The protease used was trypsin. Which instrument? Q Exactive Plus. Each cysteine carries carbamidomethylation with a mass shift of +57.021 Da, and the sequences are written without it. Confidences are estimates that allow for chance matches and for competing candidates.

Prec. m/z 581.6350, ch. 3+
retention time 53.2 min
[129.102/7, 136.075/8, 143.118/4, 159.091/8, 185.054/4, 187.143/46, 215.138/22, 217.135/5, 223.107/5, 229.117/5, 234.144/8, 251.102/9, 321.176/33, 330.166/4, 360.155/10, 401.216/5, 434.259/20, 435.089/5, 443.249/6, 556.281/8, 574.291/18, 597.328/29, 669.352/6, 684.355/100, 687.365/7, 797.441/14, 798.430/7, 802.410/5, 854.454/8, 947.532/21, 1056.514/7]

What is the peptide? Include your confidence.
  LTLDMIDSGISYLSSK [0.99]

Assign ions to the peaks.
129.102 [y1-H2O], 136.075 [Y immonium], 187.143 [a2], 215.138 [b2], 223.107 [SY-CO internal], 229.117 [LD internal], 234.144 [y2], 251.102 [SY internal], 321.176 [y3], 330.166 [TLD internal], 360.155 [LDM internal], 434.259 [y4], 443.249 [b4], 556.281 [b5-H2O], 574.291 [b5], 597.328 [y5], 669.352 [b6-H2O], 684.355 [y6], 687.365 [b6], 797.441 [y7], 802.410 [b7], 854.454 [y8], 1056.514 [y10]

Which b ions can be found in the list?
b2, b4, b5, b6 and b7.

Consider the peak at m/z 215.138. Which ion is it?
You are looking at b2 at m/z 215.138, which corresponds to the first 2 residues (LT), charge 1+.

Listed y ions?
y2, y3, y4, y5, y6, y7, y8 and y10.

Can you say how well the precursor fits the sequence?
Theoretical m/z = 581.6342, thus error = +1.4 ppm.